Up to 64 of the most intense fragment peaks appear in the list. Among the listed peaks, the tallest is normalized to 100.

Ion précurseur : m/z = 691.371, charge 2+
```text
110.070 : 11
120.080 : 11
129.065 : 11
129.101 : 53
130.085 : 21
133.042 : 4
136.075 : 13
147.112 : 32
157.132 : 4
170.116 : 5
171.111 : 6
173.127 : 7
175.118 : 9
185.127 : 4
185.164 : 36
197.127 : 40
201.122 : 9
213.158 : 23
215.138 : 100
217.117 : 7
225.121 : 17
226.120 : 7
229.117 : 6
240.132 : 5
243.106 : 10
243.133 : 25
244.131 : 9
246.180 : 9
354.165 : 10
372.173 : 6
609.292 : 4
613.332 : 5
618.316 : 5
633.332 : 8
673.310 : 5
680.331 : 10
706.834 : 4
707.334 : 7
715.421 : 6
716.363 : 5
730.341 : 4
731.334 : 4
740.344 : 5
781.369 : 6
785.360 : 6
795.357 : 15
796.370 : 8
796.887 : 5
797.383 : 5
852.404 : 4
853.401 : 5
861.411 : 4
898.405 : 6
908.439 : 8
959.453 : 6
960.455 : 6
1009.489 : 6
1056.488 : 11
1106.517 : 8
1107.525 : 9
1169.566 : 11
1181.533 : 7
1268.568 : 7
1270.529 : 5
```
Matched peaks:
| m/z | ion |
|---|---|
| 110.070 | imm. H |
| 185.164 | a2 |
| 213.158 | b2 |
| 243.106 | y2 |
| 613.332 | y6 |
| 633.332 | y12-NH3++ |
| 852.404 | y8-H2O |
| 853.401 | y8-NH3 |
| 1056.488 | y10 |
| 1169.566 | y11 |
Candidate: VILGEQEGTLVHS (prob. 90%)
Modified residues: none
Formula: C60H100N16O21
Monoisotopic mass: 1380.7249 Da
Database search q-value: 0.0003
Order not fixed by the main ion series: V1-I2, G4-E7, G8-V11, H12-S13
Apparently also in the isolation window: LSGDTLDGETAFR [z=2] - y1 175.118, b2 201.122, y6 680.331, y7 795.357, y8 908.439, y9 1009.489, y11 1181.533, y12 1268.568

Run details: Sample conditions: organism: human gut metagenome; material: feces (ex vivo cultured gut microbiota). Proteins were subjected to digestion with trypsin. The mass spectrometer used was Orbitrap Exploris 480, with HCD as the fragmentation method.